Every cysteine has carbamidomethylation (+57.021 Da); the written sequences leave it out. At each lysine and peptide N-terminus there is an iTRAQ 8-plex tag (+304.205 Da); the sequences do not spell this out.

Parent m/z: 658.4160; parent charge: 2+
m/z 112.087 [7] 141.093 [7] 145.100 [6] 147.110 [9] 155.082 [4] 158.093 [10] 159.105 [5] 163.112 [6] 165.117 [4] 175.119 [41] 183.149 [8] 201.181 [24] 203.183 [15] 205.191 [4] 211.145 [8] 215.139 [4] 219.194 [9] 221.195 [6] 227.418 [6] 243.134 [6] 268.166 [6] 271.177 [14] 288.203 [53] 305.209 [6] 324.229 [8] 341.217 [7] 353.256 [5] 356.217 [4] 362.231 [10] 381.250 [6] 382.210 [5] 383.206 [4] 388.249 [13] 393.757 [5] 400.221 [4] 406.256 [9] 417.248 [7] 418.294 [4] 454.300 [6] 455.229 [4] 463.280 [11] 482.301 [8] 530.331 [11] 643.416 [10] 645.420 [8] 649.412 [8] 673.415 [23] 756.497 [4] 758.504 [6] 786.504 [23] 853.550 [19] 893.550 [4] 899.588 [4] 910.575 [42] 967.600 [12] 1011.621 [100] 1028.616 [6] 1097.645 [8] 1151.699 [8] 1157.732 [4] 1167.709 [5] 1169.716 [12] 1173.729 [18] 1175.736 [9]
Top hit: TGPLLIELR
Certainty: confident
Modified residues: only the fixed ones
Intensity explained: 51%
Bonds covered: 8 of 8
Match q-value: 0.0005
Order not fixed by the main ion series: none
Peak assignments:
- 112.087: Imm-R-NH3
- 155.082: internal GP
- 158.093: y1-NH3
- 175.119: y1
- 183.149: internal PL-CO
- 211.145: internal PL
- 215.139: internal IE-CO
- 243.134: internal IE
- 268.166: internal GPL
- 271.177: y2-NH3
- 288.203: y2
- 324.229: internal PLL
- 356.217: internal LIE
- 381.250: internal GPLL
- 400.221: y3-NH3
- 406.256: b1
- 417.248: y3
- 463.280: b2
- 530.331: y4
- 643.416: y5
- 645.420: a4
- 649.412: precursor-H2O++
- 673.415: b4
- 756.497: y6
- 758.504: a5
- 786.504: b5
- 853.550: y7
- 893.550: y8-NH3
- 899.588: b6
- 910.575: y8

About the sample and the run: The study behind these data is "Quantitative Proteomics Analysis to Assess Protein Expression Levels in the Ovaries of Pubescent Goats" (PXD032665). Material from Capra hircus was analysed. Recorded for this sample: strain: Anhui white goat; material: ovary; itraq mix: prepubertal and pubertal ovaries. Cleaved with trypsin. The measurements were made on Q Exactive HF.